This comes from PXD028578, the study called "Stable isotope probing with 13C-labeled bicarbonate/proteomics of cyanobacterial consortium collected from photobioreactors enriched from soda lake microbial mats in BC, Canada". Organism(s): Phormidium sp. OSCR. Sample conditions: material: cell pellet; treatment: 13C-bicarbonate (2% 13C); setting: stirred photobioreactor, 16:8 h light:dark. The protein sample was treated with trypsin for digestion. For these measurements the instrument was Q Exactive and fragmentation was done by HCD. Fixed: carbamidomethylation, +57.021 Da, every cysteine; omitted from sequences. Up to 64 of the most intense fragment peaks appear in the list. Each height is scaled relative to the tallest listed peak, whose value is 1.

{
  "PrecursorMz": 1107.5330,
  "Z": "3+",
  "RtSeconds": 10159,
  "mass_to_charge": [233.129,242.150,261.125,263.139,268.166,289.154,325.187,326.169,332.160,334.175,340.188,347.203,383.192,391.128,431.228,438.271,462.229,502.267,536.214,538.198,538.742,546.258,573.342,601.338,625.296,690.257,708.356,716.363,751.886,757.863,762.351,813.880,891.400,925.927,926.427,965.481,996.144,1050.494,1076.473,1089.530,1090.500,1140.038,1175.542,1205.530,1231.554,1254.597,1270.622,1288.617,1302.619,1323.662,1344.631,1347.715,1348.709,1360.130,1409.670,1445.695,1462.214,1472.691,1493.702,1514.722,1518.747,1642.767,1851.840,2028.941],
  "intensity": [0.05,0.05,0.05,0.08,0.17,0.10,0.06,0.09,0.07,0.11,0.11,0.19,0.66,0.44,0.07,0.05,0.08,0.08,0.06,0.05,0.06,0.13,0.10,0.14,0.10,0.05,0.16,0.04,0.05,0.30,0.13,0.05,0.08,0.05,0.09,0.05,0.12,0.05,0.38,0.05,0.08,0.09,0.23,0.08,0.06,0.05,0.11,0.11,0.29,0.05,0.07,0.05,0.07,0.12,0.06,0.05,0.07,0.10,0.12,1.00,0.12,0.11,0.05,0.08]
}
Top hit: GIYPAVDPLDSTSTM(+15.99)LQPEIVGQEHYDTAR as its M+1 isotope (99%)
Modified residues: oxidation on M15 | Chemical formula: C144H223N37O51S | Explained intensity: 69% | Bond coverage: 17 of 29 | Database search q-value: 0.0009 | Precursor neutral mass: 3319.577 Da (M+1 peak)
Ion assignments: 347.203 [y3 +TAR], 462.229 [y4 +D], 625.296 [y5 +Y], 762.351 [y6 +H], 891.400 [y7 +E], 1076.473 [y9 +GQ], 538.742 [y9(2+)], 1175.542 [y10 +V], 1288.617 [y11 +I], 1514.722 [y13 +PE], 757.863 [y13(2+)], 1642.767 [y14 +Q], 1140.038 [y20(2+)], 1302.619 [y23(2+) +PLD], 1360.130 [y24(2+) +D], 1409.670 [y25(2+) +V], 1493.702 [y27(2+) +PA], 996.144 [y27(3+)], 1050.494 [y28(3+) +Y], 334.175 [b3 +GIY], 431.228 [b4 +P], 502.267 [b5 +A], 601.338 [b6 +V], 716.363 [b7 +D], 1270.622 [y11-H2O], 573.342 [a6], 233.129 [int(YP-CO)], 242.150 [int(LQ)], 261.125 [int(YP)], 268.166 [int(PAV)], 326.169 [int(DPL)], 332.160 [int(YPA)], 340.188 [int(PEI)], 383.192 [int(PAVD)]